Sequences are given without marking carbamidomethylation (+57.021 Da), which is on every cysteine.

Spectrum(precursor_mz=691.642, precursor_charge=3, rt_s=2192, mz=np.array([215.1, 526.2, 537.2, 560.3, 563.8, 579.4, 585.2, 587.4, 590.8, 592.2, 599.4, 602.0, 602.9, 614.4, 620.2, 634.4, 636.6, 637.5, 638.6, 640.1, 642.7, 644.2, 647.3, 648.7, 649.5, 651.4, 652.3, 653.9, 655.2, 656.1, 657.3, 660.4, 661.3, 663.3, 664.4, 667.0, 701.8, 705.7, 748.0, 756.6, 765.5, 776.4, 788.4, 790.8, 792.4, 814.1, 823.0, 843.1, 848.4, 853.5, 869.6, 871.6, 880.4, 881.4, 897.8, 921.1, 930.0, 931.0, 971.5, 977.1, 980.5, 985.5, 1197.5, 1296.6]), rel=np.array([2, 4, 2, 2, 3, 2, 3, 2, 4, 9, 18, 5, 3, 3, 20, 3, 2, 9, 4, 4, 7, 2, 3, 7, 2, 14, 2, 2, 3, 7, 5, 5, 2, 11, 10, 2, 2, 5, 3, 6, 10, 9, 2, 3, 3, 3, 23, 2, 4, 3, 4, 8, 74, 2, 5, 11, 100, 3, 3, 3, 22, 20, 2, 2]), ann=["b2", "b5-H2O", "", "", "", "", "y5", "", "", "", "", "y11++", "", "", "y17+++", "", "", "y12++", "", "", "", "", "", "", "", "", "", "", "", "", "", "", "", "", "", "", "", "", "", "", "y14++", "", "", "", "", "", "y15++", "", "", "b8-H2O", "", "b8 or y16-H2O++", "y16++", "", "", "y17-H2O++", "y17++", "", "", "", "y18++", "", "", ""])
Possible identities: {"LTVDDQQAMT[Dehydrated]GQM[Oxidation]AGDHTR": "40%", "LTVDDQQAM[Oxidation]T[Dehydrated]GQMAGDHTR": "25%", "LTVDD[Dehydrated]QQAM[Oxidation]TGQMAGDHTR": "10%", "LTVDDQQAM[Oxidation]TGQMAGD[Dehydrated]HTR": "10%", "other": "15%"}
The site of the modification is ambiguous.

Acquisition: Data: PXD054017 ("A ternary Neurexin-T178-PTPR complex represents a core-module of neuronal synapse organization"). Species listed for the study: Mus musculus and Rattus norvegicus. Experimental condition: material: brain membrane fraction; treatment: affinity purification with anti-NXPH3; method: Orbitrap Elite, CID top10. Protease used: trypsin. Peptides were fragmented with CID. Fragment masses are of low resolution, good to about 0.5 m/z.